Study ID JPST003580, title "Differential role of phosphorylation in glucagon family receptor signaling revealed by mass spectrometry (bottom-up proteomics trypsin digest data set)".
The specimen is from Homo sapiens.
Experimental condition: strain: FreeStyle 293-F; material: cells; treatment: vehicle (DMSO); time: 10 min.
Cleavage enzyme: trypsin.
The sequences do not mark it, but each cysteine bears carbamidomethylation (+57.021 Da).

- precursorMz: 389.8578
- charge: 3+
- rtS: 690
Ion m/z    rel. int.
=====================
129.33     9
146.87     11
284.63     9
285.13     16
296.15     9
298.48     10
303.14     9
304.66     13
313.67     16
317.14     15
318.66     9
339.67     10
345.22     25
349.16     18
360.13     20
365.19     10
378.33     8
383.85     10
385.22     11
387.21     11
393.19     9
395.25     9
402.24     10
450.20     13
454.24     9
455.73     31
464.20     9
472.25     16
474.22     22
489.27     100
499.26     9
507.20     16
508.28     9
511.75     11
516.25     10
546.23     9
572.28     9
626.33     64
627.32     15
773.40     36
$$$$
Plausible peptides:
#1 EQHFHSQVR, firm
Formula: C50H74N18O15
Error: -5.6 ppm
Protein match: Limb region 1 protein homolog (LMBR1, Q8WVP7)
Neutral mass: 1166.552 Da
Order not fixed by the main ion series: E1-Q2, Q7-R9
Marked peaks:
m/z 402.24: y3
m/z 489.27: y4
m/z 626.33: y5
m/z 313.67: y5 2+
m/z 773.40: y6
m/z 387.21: y6 2+
m/z 455.73: y7 2+
m/z 385.22: y3-NH3
m/z 472.25: y4-NH3
m/z 304.66: y5-H2O 2+
m/z 383.85: precursor-H2O 3+
m/z 285.13: internal HF